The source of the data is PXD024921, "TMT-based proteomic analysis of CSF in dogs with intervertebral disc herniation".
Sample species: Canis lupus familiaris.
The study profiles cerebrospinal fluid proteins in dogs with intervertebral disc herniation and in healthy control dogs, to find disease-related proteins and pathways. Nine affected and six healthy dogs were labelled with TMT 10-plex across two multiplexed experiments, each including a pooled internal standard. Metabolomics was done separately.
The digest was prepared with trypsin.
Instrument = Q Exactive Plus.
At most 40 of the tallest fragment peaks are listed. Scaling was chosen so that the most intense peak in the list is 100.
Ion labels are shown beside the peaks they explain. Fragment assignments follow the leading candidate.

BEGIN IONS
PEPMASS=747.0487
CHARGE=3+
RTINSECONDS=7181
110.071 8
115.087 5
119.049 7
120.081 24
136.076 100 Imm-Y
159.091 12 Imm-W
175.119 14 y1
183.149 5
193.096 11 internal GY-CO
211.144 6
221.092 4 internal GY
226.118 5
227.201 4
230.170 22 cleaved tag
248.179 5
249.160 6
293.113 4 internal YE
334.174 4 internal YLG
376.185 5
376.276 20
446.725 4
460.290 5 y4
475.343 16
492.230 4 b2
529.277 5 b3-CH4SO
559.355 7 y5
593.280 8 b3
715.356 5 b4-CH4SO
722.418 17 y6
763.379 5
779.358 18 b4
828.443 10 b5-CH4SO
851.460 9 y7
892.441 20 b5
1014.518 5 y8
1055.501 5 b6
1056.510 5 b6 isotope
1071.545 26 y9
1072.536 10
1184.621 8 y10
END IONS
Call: (+229.16)-M(+15.99)DTWLYLGYEYVTALR
Est. probability: 0.99
Could also be: -
Modifications: a TMT 6/10/11-plex tag on the N-terminus and oxidation on M1; Formula: C102[13C]4H156N21[15N]O29S; Theoretical neutral mass: 2238.1234 Da; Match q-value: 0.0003; Order not fixed by the main ion series: M1-D2, T13-L15